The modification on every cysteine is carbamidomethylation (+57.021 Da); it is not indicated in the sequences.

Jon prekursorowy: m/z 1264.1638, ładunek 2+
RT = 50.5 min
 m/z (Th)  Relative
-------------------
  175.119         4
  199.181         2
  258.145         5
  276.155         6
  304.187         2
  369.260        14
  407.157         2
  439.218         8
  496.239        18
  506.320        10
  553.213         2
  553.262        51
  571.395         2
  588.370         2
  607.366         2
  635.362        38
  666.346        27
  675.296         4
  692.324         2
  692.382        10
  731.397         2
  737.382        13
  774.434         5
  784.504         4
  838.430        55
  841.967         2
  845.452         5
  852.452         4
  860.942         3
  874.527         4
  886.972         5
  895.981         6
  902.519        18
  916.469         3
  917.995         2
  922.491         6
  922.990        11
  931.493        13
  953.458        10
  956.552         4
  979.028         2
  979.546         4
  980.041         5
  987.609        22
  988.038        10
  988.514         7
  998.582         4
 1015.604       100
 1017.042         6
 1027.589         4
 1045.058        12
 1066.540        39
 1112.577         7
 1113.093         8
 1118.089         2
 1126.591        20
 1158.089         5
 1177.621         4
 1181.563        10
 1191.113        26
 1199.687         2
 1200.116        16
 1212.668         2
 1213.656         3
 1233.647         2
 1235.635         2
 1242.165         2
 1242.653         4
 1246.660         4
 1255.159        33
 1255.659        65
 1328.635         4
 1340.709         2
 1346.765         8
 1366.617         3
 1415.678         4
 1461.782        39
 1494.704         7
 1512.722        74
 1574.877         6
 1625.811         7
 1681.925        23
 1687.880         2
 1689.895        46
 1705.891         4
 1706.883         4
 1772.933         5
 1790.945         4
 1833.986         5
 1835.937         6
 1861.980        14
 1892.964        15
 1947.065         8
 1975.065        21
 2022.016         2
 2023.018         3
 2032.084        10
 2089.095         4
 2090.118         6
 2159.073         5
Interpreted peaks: [(258.145, "y(2)-H2O"), (276.155, "y(2)"), (369.260, "b(3)"), (407.157, "GGYE internal"), (439.218, "y(3)"), (496.239, "y(4)"), (506.320, "b(4)"), (553.262, "y(5)"), (607.366, "a(5)"), (635.362, "b(5)"), (666.346, "y(6)"), (675.296, "PSFDLD internal"), (692.382, "b(6)"), (731.397, "b(13)++"), (737.382, "y(7)"), (838.430, "y(8)"), (845.452, "b(15)++"), (860.942, "y(16)-H2O++"), (874.527, "a(8)"), (886.972, "b(16)-H2O++"), (895.981, "b(16)++"), (902.519, "b(8)"), (922.491, "b(17)-H2O++"), (922.990, "b(17)-NH3++"), (931.493, "b(17)++"), (953.458, "y(9)"), (979.028, "b(18)-H2O++"), (987.609, "a(9)"), (988.038, "b(18)++"), (998.582, "b(9)-NH3"), (1015.604, "b(9)"), (1045.058, "b(20)++"), (1066.540, "y(10)"), (1126.591, "b(21)++"), (1158.089, "y(21)++"), (1181.563, "y(11)"), (1191.113, "b(22)++"), (1199.687, "b(11)"), (1255.159, "precursor-H2O++"), (1255.659, "precursor-NH3++"), (1328.635, "y(12)"), (1346.765, "b(12)"), (1415.678, "y(13)"), (1461.782, "b(13)"), (1494.704, "y(14)-H2O"), (1512.722, "y(14)"), (1574.877, "b(14)"), (1625.811, "y(15)"), (1689.895, "b(15)"), (1772.933, "b(16)-H2O"), (1790.945, "b(16)"), (1833.986, "a(17)"), (1835.937, "y(17)"), (1861.980, "b(17)"), (1892.964, "y(18)"), (1947.065, "a(18)"), (1975.065, "b(18)"), (2022.016, "y(19)"), (2023.018, "y(19) 13C"), (2032.084, "b(19)"), (2089.095, "b(20)"), (2159.073, "y(20)")]
Peptide call: LVRHEGPLLPSFDLDTALGGYEK 0.99
PTMs: none | Calculated mass: 2526.3118 Da | Error: +0.5 ppm | Taxon: Cupriavidus necator | Measured neutral mass: 2526.313 Da

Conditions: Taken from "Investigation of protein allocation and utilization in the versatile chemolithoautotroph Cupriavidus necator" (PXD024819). Sample: Cupriavidus necator H16. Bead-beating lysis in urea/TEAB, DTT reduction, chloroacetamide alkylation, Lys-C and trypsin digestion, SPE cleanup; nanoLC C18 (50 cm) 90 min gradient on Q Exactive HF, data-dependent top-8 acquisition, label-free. Sample conditions: strain: H16 (DSM 428); genome: GCA_000009285.2; material: whole cells; setting: chemostat steady state; medium: minimal medium, ammonium limitation (fructose carbon source); dilution rate: 0.20 per hour. Digest: trypsin. Acquisition details: instrument Q Exactive HF, fragmentation HCD.